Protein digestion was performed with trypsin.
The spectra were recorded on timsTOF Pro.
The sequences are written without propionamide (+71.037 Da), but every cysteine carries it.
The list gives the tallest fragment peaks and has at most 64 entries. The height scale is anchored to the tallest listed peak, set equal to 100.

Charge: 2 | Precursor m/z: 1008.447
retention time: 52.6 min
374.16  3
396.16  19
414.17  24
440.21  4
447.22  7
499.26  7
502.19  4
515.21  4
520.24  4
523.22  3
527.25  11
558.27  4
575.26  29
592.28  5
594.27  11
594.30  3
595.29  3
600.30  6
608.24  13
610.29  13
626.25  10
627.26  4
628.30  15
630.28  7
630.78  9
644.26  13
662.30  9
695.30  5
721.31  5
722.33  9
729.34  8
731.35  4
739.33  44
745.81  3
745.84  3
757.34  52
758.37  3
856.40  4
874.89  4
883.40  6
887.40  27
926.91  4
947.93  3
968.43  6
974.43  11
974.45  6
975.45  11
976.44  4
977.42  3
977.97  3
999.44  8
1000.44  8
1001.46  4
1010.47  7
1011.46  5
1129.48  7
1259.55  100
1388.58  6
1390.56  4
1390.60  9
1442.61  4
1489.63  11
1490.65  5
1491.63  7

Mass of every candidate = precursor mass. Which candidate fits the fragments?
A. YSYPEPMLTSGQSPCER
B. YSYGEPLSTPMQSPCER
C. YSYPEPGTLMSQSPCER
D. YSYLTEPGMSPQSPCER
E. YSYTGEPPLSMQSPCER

Chosen: D (YSYLTEPGMSPQSPCER). Per candidate, the matched b and y ions number 5 for A, 5 for B, 5 for C, 15 for D and 6 for E.

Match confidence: very strong, 99%
Labelled peaks: 396.16 is b3-H2O, 414.17 is b3, 499.26 is a4, 527.25 is b4, 575.26 is y4, 600.30 is a5, 610.29 is b5-H2O, 628.30 is b5, 630.28 is y11++, 630.78 is y11++ isotope, 662.30 is y5, 729.34 is a6, 739.33 is b6-H2O, 757.34 is b6, 874.89 is y15-NH3++, 883.40 is y15++, 887.40 is y7, 926.91 is y16++, 974.43 is y8, 999.44 is parent-H2O++, 1129.48 is b10, 1259.55 is y11, 1388.58 is y12, 1489.63 is y13